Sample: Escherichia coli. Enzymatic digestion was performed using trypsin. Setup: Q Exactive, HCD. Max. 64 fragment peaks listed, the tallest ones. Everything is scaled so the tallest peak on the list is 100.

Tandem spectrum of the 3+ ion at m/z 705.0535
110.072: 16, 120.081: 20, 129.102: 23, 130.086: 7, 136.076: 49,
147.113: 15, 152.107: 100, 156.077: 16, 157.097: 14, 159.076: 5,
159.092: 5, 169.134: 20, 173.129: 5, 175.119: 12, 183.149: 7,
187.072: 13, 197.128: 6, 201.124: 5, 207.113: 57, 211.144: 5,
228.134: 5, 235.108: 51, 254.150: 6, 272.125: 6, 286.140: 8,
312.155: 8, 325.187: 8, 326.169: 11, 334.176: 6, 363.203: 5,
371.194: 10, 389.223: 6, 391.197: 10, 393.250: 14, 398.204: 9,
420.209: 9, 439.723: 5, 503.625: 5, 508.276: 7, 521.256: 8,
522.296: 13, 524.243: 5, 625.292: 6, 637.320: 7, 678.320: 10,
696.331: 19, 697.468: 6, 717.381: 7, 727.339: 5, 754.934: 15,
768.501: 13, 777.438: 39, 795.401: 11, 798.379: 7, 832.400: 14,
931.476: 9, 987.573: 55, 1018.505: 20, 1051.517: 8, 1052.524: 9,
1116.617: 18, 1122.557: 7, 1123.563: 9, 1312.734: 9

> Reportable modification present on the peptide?
Yes, list crotonylation on K9.

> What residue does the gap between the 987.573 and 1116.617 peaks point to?
Delta = 129.044; match: glutamate (E) (residue mass 129.043).

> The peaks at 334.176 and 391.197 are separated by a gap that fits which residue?
Taking the difference yields 57.021, in agreement with glycine (G), residue mass 57.021.

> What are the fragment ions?
156.08 y1+; 777.44 y7+; 389.22 y7++; 987.57 y9+; 1116.62 y10+; 1312.73 y11+; 754.93 y13++; 235.11 b2+; 334.18 b3+; 391.20 b4+; 717.38 b13++; 207.11 a2+; 363.20 a4+; 272.13 int. GVD; 312.16 int. VDP; 371.19 int. VGVD; 393.25 int. PVK[Crotonyl]; 508.28 int. DPVK[Crotonyl]; 522.30 int. PVK[Crotonyl]E; 110.07 Imm-H; 136.08 Imm-Y

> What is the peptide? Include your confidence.
AYVGVDPVK[Crotonyl]EPIPVRPTAH
Confidence: 90%
Runners-up: none in contention

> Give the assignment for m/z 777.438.
m/z 777.438 represents y7+, namely the last 7 residues (PVRPTAH), charge 1+.

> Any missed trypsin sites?
None present.

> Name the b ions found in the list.
b2, b3, b4 and b13.

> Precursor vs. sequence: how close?
With a calculated m/z of 705.0529, the error comes to +0.9 ppm.